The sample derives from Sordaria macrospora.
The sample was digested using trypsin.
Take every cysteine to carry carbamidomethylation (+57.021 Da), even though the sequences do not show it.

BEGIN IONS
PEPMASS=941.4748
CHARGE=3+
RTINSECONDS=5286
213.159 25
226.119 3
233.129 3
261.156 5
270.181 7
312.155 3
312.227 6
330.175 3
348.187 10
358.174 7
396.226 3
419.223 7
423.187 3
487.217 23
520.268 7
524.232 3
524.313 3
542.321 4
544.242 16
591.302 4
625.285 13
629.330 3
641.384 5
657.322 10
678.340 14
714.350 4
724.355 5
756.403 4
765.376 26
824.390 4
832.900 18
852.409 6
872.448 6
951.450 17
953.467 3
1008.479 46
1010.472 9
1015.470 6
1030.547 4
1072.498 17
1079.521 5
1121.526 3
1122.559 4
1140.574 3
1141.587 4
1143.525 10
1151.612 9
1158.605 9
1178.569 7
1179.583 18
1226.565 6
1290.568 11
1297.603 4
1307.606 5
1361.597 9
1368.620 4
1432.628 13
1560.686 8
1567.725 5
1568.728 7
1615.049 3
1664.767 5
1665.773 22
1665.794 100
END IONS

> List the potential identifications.
IVGVFGLDASAQPPYEGLGWSSATASNK (high)

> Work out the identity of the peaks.
- 261.156: y2
- 348.187: y3
- 419.223: y4
- 520.268: y5
- 591.302: y6
- 678.340: y7
- 765.376: y8
- 951.450: y9
- 1008.479: y10
- 1178.569: y12
- 1307.606: y13
- 1567.725: y15
- 1664.767: y16
- 832.900: y16^2+
- 213.159: b2
- 270.181: b3
- 1030.547: b11
- 1158.605: b12
- 330.175: y3-H2O
- 824.390: y16-NH3^2+
- 1141.587: b12-NH3
- 358.174: internal PPY
- 487.217: internal PPYE
- 657.322: internal PPYEGL
- 1568.728: y15 iso1
Further peaks fit a co-eluting peptide: VIVTEVDPINALQAAM(+15.99)AGYQVTTM(+15.99)EK, charge 3, m/z 942.14; its peaks: b3 312.227, y3 423.187, y4 524.232, y5 625.285, b6 641.384, y6 724.355, y7 852.409, y8 1015.470, y9 1072.498, y10 1143.525, y11 1290.568, y12 1361.597